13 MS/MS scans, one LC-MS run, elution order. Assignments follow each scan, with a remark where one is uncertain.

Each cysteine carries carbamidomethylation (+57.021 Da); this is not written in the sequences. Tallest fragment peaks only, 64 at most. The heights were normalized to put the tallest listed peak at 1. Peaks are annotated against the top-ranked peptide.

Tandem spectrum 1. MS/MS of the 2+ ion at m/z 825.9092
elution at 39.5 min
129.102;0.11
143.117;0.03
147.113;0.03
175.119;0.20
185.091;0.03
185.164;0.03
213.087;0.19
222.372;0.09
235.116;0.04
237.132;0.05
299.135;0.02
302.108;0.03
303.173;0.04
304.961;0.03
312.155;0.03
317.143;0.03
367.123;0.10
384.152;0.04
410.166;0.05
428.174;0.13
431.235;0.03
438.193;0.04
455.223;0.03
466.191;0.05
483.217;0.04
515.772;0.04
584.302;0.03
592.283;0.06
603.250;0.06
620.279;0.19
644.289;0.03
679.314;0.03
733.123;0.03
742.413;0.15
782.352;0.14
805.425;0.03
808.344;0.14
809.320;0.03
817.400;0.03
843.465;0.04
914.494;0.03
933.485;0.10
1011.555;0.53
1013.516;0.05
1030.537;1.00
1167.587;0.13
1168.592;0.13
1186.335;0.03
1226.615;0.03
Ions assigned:
ion	m/z
y1 +R	175.12
y2 +Q	303.17
y3 +Q	431.24
y6 +NFI	805.43
y8 +GA	933.49
y9 +P	1030.54
y9 2+	515.77
y10 +H	1167.59
y10 2+	584.30
b4	384.15
b5 +V	483.22
b6 +H	620.28
y9-NH3	1013.52
b4-NH3	367.12
b5-NH3	466.19
b6-NH3	603.25
a5	455.22
a6	592.28
int(PD-CO)	185.09
int(PD)	213.09
int(HP)	235.12
int(VH)	237.13
int(PDV)	312.16
y10 isotope	1168.59
Top hit: NGPDVHPGANFIQQR as its M+1 isotope (99%)
Calculated mass: 1648.8070 Da
Share of listed intensity explained: 59%
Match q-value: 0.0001

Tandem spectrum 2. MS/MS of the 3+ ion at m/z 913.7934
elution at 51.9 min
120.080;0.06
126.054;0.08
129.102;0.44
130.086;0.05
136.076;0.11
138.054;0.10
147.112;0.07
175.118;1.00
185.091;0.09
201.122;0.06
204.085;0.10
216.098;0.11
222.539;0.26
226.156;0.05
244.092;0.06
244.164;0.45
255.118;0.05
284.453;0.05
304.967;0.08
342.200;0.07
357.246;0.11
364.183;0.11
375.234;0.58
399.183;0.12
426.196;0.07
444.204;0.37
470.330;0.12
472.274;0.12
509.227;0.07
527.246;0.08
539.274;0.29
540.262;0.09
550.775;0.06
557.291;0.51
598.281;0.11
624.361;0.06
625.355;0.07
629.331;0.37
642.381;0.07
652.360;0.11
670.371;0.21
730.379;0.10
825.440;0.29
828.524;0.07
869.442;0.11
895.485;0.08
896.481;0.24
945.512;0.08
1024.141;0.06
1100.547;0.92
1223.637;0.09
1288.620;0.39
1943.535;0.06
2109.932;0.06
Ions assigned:
ion	m/z
y1 +R	175.12
y6	629.33
y7 +T	730.38
y10 +PSW	1100.55
y10 2+	550.78
y12 +ST	1288.62
b8	825.44
int(PSVD)	399.18
int(PEQA)	426.20
int(PEQAT)	527.25
int(PEQATA)	598.28
Top hit: KVPEQATAPSVDQVSTPSWTPQASAR as its M+1 isotope (90%)
Calculated mass: 2737.3671 Da
Share of listed intensity explained: 37%
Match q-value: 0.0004

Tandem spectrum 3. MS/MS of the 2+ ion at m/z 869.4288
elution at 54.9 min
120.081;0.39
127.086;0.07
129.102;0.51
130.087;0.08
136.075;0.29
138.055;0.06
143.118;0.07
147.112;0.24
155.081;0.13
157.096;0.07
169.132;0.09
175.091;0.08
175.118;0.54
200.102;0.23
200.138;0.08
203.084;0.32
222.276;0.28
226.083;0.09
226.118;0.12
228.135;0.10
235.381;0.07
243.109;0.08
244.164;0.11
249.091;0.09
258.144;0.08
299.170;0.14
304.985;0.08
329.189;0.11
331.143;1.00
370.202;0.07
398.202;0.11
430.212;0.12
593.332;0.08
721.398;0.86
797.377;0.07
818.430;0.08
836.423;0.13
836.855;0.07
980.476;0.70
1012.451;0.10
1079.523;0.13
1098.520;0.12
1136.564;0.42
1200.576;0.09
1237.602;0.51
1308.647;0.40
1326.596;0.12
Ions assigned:
ion	m/z
y1 +R	175.12
y5	593.33
y6 +Q	721.40
y7 +N(deam)	836.42
y9 +GS	980.48
y11 +GV	1136.56
y12 +T	1237.60
y13 +A	1308.65
b2 +MA	203.08
b3 +Q	331.14
b4 +V	430.21
a2	175.09
int(GV-CO)	129.10
int(GV)	157.10
int(AQ)	200.10
int(QV-CO)	200.14
int(QV)	228.14
int(TGV)	258.14
int(AQV)	299.17
immonium F	120.08
Top hit: MAQVATGVGSN(deam)QITFGR (98%)
Calculated mass: 1736.8516 Da
Share of listed intensity explained: 69%
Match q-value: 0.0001

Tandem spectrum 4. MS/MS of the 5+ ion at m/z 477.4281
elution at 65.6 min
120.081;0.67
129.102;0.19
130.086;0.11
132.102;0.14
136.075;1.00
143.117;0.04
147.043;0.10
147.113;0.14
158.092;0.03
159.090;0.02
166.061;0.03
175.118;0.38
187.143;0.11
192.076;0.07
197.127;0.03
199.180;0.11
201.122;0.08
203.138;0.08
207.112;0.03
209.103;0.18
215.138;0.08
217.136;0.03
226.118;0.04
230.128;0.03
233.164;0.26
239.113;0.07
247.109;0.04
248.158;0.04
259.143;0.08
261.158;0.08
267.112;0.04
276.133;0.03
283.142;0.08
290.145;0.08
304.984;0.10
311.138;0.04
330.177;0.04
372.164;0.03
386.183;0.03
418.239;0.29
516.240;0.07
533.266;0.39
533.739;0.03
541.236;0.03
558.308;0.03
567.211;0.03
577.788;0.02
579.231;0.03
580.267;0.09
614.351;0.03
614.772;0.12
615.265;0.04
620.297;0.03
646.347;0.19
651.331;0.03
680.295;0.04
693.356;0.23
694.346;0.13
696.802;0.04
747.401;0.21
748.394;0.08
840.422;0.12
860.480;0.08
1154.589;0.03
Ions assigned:
ion	m/z
y1 +R	175.12
y2 +D	290.15
y3 +K	418.24
y4 +D	533.27
y5 +I	646.35
y6 +T	747.40
y7 +L	860.48
y9 +YM	1154.59
y9 2+	577.79
y10 2+ +F	651.33
b3 +YAH	372.16
b9 2+	541.24
b10 2+ +F	614.77
y1-NH3	158.09
y4-NH3	516.24
a2	207.11
int(IT-CO)	187.14
int(IT-H2O)	197.13
int(AH)	209.10
int(IT)	215.14
int(TH)	239.11
int(FY-CO)	283.14
int(FY)	311.14
int(THF)	386.18
immonium F	120.08
immonium Y	136.08
Top hit: YAHENDITHFYMLTIDKDR as its M+1 isotope (99%)
Calculated mass: 2381.1110 Da
Share of listed intensity explained: 60%
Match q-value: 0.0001

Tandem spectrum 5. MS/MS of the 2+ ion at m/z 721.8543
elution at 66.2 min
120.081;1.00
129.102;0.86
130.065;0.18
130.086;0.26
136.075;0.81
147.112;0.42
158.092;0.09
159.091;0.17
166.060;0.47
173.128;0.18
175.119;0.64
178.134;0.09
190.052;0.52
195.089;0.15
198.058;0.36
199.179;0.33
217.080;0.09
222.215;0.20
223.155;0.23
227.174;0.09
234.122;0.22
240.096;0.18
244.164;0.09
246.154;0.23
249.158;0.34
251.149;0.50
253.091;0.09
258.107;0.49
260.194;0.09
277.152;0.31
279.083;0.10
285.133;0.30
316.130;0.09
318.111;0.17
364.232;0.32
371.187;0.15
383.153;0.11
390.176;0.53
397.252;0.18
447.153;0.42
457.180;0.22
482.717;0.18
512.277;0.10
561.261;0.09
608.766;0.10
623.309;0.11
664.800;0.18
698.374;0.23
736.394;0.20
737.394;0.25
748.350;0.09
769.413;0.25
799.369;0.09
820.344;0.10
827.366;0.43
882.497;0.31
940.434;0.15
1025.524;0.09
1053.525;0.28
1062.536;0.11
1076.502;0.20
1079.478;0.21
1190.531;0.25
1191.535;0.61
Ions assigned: none made
Top hit: none found

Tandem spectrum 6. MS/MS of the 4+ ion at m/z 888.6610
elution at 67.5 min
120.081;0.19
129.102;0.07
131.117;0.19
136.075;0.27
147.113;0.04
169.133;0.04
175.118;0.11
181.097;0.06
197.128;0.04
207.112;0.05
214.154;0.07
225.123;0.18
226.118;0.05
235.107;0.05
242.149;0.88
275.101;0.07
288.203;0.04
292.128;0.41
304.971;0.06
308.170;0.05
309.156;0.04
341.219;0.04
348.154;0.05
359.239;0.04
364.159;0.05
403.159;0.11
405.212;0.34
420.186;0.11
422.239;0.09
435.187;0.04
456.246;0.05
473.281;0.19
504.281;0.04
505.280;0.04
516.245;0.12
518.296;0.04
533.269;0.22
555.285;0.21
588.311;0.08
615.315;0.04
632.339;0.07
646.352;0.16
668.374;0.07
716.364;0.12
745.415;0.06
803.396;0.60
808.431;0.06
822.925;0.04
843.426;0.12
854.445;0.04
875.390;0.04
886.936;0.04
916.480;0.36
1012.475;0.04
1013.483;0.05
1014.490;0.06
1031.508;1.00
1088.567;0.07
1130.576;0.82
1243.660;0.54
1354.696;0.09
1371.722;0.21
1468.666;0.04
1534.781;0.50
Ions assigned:
ion	m/z
y1 +K	147.11
y5	555.29
y6 +L	668.37
y7 +W	854.45
y9 +PH	1088.57
y10 2+ +S	588.31
y15 2+	843.43
y16 2+ +S	886.94
y17 3+ +A	615.32
b2 +FS	235.11
y1-H2O	129.10
b3-H2O	364.16
a2	207.11
immonium F	120.08
immonium Y	136.08
Top hit: FSFEAPQTYQQEYSASPVEGQSPHWLPSHSK as its M+2 isotope (90%)
Calculated mass: 3548.6273 Da
Share of listed intensity explained: 14%
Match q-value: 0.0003

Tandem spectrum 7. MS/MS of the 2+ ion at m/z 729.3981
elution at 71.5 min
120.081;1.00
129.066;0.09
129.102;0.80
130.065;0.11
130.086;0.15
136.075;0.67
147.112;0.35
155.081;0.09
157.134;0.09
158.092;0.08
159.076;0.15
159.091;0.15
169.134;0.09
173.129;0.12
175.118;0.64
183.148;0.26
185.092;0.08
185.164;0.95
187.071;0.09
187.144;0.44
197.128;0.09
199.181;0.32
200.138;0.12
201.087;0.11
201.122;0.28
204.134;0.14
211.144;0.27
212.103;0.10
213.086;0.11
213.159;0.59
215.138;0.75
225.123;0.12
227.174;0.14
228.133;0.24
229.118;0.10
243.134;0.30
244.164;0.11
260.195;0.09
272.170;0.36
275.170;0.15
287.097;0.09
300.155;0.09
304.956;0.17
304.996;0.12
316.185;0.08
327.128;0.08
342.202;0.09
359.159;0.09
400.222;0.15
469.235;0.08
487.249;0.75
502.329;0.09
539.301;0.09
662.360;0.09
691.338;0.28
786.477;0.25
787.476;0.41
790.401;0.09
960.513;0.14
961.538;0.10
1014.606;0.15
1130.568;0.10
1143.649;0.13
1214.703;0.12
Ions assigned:
ion	m/z
y1 +K	147.11
y2 +G	204.13
y3 +A	275.17
y5 +PN(deam)	487.25
y7 +GF	691.34
y8 +V	790.40
y10 +GL	960.51
b2 +VI	213.16
y1-H2O	129.10
y1-NH3	130.09
a2	185.16
int(IAD)	300.16
immonium F	120.08
Top hit: VIADVGLVGFPN(deam)AGK (98%)
Calculated mass: 1456.7926 Da
Share of listed intensity explained: 37%
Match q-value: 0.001

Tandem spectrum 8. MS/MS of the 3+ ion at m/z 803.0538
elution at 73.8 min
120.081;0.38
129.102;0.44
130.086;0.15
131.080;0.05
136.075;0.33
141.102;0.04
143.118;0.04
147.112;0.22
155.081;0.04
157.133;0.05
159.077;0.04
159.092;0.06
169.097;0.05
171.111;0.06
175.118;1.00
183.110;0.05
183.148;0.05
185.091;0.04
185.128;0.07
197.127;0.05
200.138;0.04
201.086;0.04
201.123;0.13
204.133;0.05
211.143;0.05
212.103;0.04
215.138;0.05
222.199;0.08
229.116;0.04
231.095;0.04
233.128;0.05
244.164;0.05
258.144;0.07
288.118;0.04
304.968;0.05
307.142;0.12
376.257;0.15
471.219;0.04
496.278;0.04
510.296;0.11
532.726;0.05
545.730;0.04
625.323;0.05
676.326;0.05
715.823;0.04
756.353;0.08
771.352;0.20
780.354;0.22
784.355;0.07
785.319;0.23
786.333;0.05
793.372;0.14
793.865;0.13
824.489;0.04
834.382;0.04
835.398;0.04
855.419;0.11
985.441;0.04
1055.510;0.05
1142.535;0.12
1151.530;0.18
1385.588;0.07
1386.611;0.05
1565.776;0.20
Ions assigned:
ion	m/z
y1 +K	147.11
y4 +TYV	510.30
y5 +D	625.32
y6 +M	756.35
y7 +V	855.42
y9 +AE	1055.51
y10 +S	1142.54
b6	676.33
b8 +TG	834.38
b11 +PYG	1151.53
y1-H2O	129.10
y1-NH3	130.09
int(GIS)	258.14
int(ETG)	288.12
immonium Y	136.08
Top hit: KYAPSETGPYGISAEVMDTYVK as its M+1 isotope (90%)
Calculated mass: 2405.1461 Da
Share of listed intensity explained: 30%
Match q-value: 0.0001

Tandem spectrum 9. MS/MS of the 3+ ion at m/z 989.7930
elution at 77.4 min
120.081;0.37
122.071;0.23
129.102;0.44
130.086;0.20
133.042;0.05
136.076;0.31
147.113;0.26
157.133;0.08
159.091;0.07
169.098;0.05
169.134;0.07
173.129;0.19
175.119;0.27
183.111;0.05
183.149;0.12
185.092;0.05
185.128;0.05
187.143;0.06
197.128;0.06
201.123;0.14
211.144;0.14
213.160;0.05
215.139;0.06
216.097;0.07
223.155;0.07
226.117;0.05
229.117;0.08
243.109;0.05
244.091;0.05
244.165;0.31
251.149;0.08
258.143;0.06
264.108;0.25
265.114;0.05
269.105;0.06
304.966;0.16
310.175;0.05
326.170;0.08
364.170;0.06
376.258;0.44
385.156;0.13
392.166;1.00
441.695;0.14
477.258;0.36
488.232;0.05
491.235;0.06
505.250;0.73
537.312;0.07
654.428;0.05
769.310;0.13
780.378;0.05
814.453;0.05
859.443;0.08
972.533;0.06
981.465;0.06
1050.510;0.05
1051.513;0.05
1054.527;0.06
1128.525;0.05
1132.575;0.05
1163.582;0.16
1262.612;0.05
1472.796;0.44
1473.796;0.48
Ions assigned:
ion	m/z
y1 +K	147.11
y7	859.44
y8 +L	972.53
b2 +HM	269.11
b6	769.31
b6 2+	385.16
b7 2+ +I	441.70
b8 +V	981.47
b8 2+	491.24
b9 +F	1128.53
y1-H2O	129.10
y1-NH3	130.09
y2-H2O	258.14
immonium F	120.08
immonium C(cam)	133.04
Top hit: HMFTDHIVFQFDCTNTLNDQLLEK as its M+1 isotope (85%)
Calculated mass: 2965.3739 Da
Share of listed intensity explained: 22%
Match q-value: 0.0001

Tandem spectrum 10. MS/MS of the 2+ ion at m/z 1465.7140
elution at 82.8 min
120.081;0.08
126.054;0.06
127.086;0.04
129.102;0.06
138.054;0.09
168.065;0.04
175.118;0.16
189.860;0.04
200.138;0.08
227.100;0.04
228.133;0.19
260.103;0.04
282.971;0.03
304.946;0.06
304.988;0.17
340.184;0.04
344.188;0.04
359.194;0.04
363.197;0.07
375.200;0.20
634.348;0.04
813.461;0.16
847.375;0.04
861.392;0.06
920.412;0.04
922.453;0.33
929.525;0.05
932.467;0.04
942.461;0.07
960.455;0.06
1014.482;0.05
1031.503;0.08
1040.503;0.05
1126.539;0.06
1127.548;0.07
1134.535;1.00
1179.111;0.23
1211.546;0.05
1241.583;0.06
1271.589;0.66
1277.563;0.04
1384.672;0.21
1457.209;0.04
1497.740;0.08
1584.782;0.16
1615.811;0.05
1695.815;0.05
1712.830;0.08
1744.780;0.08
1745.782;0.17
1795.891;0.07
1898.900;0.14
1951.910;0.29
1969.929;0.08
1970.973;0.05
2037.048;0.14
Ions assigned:
ion	m/z
y1 +R	175.12
y3 +ST	363.20
y6 +SAL	634.35
y9 +SSN	922.45
y11 +PD	1134.54
y12 +H	1271.59
y13 +I	1384.67
y14 +L	1497.74
y15 +S	1584.78
y16 +Q	1712.83
y17 +W	1898.90
b2 +NI	228.13
b3 +F	375.20
b7	847.38
b8 +L	960.46
b9 +A	1031.50
b15	1795.89
y16-NH3	1695.82
b8-H2O	942.46
b9-NH3	1014.48
a2	200.14
a8	932.47
immonium F	120.08
Top hit: NIFLEDDLAWQSLIHPDSSNSALSTR as its M+1 isotope (99%)
Calculated mass: 2928.4254 Da
Share of listed intensity explained: 61%
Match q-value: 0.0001

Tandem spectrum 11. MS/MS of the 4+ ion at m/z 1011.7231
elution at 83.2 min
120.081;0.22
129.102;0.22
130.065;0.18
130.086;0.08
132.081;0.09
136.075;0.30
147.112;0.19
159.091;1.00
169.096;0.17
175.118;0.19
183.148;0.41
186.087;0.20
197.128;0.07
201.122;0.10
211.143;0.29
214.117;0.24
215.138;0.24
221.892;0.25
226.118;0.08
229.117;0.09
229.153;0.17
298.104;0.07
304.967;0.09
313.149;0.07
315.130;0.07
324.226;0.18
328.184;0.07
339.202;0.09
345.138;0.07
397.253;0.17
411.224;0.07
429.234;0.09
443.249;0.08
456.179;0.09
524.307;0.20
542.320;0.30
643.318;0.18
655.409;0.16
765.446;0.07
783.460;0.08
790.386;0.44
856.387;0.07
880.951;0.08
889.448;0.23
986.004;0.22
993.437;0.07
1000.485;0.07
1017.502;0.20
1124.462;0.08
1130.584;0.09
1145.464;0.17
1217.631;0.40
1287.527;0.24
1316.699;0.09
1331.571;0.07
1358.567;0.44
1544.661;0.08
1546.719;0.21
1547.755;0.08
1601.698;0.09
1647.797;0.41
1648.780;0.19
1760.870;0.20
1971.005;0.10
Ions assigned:
ion	m/z
y1 +K	147.11
y3 +HL	397.25
y5 +MD	643.32
y6 +F	790.39
y7 +V	889.45
y8 +Q	1017.50
y9 +L	1130.58
y10 +S	1217.63
y11 +V	1316.70
y13 +DD	1546.72
y14 +T	1647.80
y15 +L	1760.87
y15 2+	880.95
y17 +PI	1971.01
y17 2+	986.00
b2 +VN	214.12
b9	993.44
b10 +M	1124.46
b11 +Y	1287.53
b12 +A	1358.57
b13 +W	1544.66
b14 +G	1601.70
y1-H2O	129.10
y1-NH3	130.09
y8-NH3	1000.49
int(AP)	169.10
int(PI-CO)	183.15
int(GQ)	186.09
int(LT-H2O)	197.13
int(SL)	201.12
int(PI)	211.14
int(LT)	215.14
int(GAP)	226.12
int(PSQ)	313.15
int(GQE)	315.13
int(PIL)	324.23
int(GAPI)	339.20
int(QES)	345.14
int(ILTD)	443.25
immonium F	120.08
immonium Y	136.08
immonium W	159.09
Top hit: VNPSQTHNN(deam)MYAWGQESGAPILTDDVSLQVFMDHLK (45%) or VNPSQTHN(deam)NMYAWGQESGAPILTDDVSLQVFMDHLK (45%)

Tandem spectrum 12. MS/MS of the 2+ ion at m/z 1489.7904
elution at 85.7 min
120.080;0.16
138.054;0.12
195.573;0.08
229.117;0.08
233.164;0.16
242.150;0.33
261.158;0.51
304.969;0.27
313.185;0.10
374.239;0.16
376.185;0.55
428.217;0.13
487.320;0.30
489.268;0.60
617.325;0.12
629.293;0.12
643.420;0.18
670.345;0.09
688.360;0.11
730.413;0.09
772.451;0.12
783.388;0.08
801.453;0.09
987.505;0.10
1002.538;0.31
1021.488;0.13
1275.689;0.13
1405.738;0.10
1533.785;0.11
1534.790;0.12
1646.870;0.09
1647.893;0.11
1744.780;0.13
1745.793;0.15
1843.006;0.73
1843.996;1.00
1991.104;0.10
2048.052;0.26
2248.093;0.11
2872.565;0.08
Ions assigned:
ion	m/z
y4	487.32
y6 +GV	643.42
y7 +E	772.45
y9 +TE	1002.54
y14	1533.79
y15 +I	1646.87
y17 +PV	1843.01
b2 +IF	261.16
b3 +L	374.24
b4 +D	489.27
b6 +LQ	730.41
b7 +A	801.45
b9 +EG	987.51
a2	233.16
int(LD)	229.12
int(LQ)	242.15
int(LQA)	313.19
int(FLD)	376.19
immonium F	120.08
y14 isotope	1534.79
y17 isotope	1844.00
Top hit: IFLDLQAEGFPVIETSTLTEEGVIQVK as its M+2 isotope (99%)
Calculated mass: 2975.5743 Da
Share of listed intensity explained: 71%
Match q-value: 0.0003

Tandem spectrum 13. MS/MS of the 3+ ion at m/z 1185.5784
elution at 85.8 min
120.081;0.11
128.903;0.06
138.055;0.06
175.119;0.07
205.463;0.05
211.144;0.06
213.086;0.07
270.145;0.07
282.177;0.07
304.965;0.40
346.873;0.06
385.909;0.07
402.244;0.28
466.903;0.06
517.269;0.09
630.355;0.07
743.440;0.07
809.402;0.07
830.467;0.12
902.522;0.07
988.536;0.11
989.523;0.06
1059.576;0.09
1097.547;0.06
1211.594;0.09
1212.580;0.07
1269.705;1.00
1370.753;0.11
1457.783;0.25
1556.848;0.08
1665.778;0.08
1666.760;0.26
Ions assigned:
ion	m/z
y1 +R	175.12
y3 +IN	402.24
y4 +D	517.27
y5 +L	630.36
y6 +L	743.44
y7 +S	830.47
y9 +SA	988.54
y10 +A	1059.58
y12 +PL	1269.71
y13 +T	1370.75
y14 +S	1457.78
y15 +V	1556.85
int(PL)	211.14
int(PLA)	282.18
immonium F	120.08
Top hit: GNTELFGGEM(ox)DGDNETLSIVSTPLASASLLDINR as its M+2 isotope (80%) or GN(deam)TELFGGEM(ox)DGDNETLSIVSTPLASASLLDINR as its M+1 isotope (5%)

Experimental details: Sample from Mus musculus. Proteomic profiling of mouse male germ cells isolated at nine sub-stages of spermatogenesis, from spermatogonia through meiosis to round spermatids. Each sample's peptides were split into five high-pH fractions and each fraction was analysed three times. The proteins underwent trypsin digestion. Spectra from Q Exactive HF, fragmentation method HCD.